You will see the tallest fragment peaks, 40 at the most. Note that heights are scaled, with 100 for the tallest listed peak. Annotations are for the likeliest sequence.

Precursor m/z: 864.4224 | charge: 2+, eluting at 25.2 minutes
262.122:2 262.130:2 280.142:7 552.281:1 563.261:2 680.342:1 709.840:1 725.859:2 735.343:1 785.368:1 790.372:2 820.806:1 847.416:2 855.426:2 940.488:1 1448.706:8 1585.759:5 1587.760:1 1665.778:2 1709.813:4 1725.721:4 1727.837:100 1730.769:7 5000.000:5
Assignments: 552.281 is y4 | 680.342 is y5 +Q | 1448.706 is y13 | 1585.759 is y14 +H | 280.142 is b3 +AAH | 563.261 is b6 +PDA | 735.343 is b8 +AT | 709.840 is b14^2 | 262.130 is b3-18 | 855.426 is parent-18^2 | 1727.837 is parent
Sequence: AAHPDAATLAEQNQYK 0.45 or AAHPDAATIAEQNQYK 0.45
These differ only by I and L, which have the same mass.
Measured neutral mass: 1726.830 Da

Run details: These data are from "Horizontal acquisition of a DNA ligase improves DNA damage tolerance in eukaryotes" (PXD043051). Source organism: Adineta vaga. Conditions of this sample: material: whole animal soluble protein extract. The peptides come from proteins digested with trypsin. Acquisition was done on timsTOF Pro.